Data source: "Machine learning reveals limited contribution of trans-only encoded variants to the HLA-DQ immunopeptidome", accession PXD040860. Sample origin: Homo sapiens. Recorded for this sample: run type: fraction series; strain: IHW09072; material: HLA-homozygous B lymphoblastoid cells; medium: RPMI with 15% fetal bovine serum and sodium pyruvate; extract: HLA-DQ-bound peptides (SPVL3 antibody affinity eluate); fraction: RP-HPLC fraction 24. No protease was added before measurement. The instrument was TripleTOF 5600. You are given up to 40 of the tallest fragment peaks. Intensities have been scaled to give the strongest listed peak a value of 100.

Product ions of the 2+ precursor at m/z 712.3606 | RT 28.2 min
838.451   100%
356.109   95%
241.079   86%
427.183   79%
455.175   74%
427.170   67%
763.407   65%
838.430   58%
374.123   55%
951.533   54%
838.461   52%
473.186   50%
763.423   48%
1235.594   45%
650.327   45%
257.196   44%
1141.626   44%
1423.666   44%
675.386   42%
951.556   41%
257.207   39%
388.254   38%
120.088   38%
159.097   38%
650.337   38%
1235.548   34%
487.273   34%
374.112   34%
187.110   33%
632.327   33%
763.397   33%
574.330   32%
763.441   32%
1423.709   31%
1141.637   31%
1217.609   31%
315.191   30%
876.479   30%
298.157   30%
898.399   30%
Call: EEDVIYTWKALG - high
Modifications: none | Mass error: +2.5 ppm | Explained intensity: 41% | Cleavages seen: 7 of 11 | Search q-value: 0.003 | Protein's organism: Homo sapiens
Assignments:
241.079	b2-H2O
356.109	b3-H2O
374.123	b3
388.254	y4
455.175	b4-H2O
473.186	b4
487.273	int(TWKA)
574.330	y5
675.386	y6
838.451	y7
951.533	y8
1217.609	b10-H2O
1235.594	b10
1423.709	precursor